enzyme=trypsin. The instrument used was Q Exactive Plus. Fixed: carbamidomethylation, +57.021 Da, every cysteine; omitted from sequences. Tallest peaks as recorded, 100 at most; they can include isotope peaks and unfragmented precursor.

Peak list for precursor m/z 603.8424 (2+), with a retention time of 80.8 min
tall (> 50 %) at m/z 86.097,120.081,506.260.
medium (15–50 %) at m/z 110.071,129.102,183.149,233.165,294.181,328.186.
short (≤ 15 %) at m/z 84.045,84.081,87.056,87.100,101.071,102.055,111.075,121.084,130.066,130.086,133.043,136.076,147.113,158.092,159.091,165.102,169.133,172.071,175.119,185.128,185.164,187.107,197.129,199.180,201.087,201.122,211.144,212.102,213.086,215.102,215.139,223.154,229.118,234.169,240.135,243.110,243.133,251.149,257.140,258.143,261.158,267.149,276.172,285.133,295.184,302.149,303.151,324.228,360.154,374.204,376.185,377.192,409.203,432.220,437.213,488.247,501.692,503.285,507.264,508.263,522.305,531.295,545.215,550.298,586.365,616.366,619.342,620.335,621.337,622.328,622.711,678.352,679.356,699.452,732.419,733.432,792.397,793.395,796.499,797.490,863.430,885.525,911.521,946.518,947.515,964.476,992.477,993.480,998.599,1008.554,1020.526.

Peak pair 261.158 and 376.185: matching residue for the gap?
The distance between the peaks is 115.027, which fits the residue mass of aspartate (D), 115.027.

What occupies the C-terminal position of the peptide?
That is lysine (K).

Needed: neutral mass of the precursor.
It is 1205.670 Da, since (m/z − 1.00728) × 2 gives that value.

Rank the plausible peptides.
1. FIDVLIPDFK 0.99

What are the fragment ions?
* 84.08 = Imm-K-NH3
* 86.10 = Imm-L/I
* 87.10 = Imm-L/I isotope
* 120.08 = Imm-F
* 121.08 = Imm-F isotope
* 129.10 = y1-H2O
* 130.09 = y1-NH3
* 147.11 = y1
* 183.15 = internal IP-CO
* 187.11 = internal DV-CO
* 201.12 = internal ID-CO
* 211.14 = internal IP
* 213.09 = internal PD
* 215.10 = internal DV
* 229.12 = internal ID
* 233.17 = a2
* 234.17 = a2 isotope
* 261.16 = b2
* 276.17 = y2-H2O
* 294.18 = y2
* 295.18 = y2 isotope
* 324.23 = internal LIP
* 328.19 = internal IDV
* 360.15 = internal PDF
* 376.19 = b3
* 377.19 = b3 isotope
* 409.20 = y3
* 488.25 = y4-H2O
* 506.26 = y4
* 507.26 = y4 isotope
* 508.26 = y4 2nd isotope
* 619.34 = y5
* 732.42 = y6
* 946.52 = y8
* 947.52 = y8 isotope

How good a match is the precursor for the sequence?
The calculated m/z comes out at 603.8421, for an error of +0.5 ppm.

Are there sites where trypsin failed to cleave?
Count: 0.

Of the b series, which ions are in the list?
b2 and b3.